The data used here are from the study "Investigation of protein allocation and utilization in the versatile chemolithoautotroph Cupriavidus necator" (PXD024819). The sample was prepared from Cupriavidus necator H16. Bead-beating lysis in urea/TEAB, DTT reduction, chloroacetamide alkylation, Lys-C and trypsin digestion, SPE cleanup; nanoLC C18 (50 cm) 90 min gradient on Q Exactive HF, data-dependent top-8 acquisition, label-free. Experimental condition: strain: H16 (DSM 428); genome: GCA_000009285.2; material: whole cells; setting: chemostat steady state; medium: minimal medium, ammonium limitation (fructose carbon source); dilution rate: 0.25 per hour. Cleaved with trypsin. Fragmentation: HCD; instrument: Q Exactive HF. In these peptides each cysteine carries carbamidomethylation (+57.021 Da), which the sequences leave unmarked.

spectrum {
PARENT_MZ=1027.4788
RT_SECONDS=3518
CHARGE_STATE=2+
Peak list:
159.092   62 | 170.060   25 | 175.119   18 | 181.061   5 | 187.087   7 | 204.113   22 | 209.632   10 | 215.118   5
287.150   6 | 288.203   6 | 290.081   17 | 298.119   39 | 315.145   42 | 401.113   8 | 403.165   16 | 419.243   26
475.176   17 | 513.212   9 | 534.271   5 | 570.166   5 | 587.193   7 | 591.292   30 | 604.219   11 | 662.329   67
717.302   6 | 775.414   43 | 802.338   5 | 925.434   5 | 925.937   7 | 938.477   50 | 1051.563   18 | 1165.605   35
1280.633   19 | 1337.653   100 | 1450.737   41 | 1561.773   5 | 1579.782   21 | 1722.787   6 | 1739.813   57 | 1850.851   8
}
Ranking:
* WQCELGN[Deamidated]NLYIAGDMLR - almost certain, 98%
Modified residues: deamidation on N7; Chemical formula: C89H136N24O28S2; Monoisotopic mass: 2052.9397 Da; Mass error: +1.6 ppm; Matched intensity: 89%; Source protein: Hypothetical membrane associated protein (H16_A2637, Q0K8F2); Position in protein: 62-78; Taxon: Cupriavidus necator
Peak assignments:
  159.092 immonium W
  175.119 y(1)
  287.150 a(2)
  288.203 y(2)
  290.081 CE internal
  298.119 b(2)-NH3
  315.145 b(2)
  403.165 CEL internal
  419.243 y(3)
  475.176 b(3)
  534.271 y(4)
  587.193 b(4)-NH3
  591.292 y(5)
  604.219 b(4)
  662.329 y(6)
  717.302 b(5)
  775.414 y(7)
  925.434 y(16)-H2O^2
  925.937 y(16)-H2O^2 13C
  938.477 y(8)
  1051.563 y(9)
  1165.605 y(10)
  1280.633 y(11)
  1337.653 y(12)
  1450.737 y(13)
  1561.773 y(14)-H2O
  1579.782 y(14)
  1722.787 y(15)-NH3
  1739.813 y(15)
  1850.851 y(16)-NH3